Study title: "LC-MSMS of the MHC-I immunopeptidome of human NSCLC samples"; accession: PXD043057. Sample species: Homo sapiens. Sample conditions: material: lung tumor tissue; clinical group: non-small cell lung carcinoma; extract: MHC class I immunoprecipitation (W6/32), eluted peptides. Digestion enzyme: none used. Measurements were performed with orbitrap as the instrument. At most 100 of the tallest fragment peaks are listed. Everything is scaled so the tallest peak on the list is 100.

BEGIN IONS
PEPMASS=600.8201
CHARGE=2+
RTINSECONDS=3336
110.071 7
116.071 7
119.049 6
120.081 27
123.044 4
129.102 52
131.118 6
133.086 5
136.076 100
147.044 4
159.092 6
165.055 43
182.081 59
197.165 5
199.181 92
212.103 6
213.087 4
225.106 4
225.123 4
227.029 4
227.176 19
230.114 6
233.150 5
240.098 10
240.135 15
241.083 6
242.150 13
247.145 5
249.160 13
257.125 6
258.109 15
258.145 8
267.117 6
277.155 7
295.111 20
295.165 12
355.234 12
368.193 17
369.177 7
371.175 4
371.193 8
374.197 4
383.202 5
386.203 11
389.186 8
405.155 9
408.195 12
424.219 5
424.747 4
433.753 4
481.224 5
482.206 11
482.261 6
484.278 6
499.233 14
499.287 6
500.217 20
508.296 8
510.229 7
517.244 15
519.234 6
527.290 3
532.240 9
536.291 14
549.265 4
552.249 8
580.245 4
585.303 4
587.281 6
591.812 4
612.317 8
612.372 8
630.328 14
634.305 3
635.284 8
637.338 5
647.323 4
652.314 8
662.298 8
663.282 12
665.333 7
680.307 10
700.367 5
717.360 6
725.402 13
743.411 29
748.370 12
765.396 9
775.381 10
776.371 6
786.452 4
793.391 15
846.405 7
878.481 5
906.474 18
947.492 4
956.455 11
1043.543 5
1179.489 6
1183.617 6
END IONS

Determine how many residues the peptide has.
Its length is 9 residues.

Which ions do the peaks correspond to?
182.081,y_1 +Y
295.165,y_2 +L
717.360,y_5 +KMY
846.405,y_6 +E
227.176,b_2 +IL
355.234,b_3 +Q
484.278,b_4 +E
612.372,b_5 +K
743.411,b_6 +M
906.474,b_7 +Y
277.155,y_2-H2O
956.455,y_7-H2O
725.402,b_6-H2O
199.181,a_2
878.481,a_7
591.812,prec-H2O²⁺
368.193,internal QEK-H2O
371.175,internal EKM-H2O
371.193,internal LQE
386.203,internal QEK
389.186,internal EKM
408.195,internal MYL
499.287,internal LQEK
517.244,internal QEKM
536.291,internal KMYL
552.249,internal EKMY
136.076,Y immonium

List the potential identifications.
1. ILQEKMYLY (confidence 99%)

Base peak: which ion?
Ion: Y immonium. m/z: 136.076. Corresponds to the immonium ion of tyrosine.

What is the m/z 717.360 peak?
The signal at m/z 717.360 corresponds to y_5, namely the last 5 residues (KMYLY), charge 1+.

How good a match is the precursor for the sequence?
The calculated value is m/z 600.8203, and the resulting error is -0.3 ppm.

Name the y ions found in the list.
y1, y2, y5 and y6.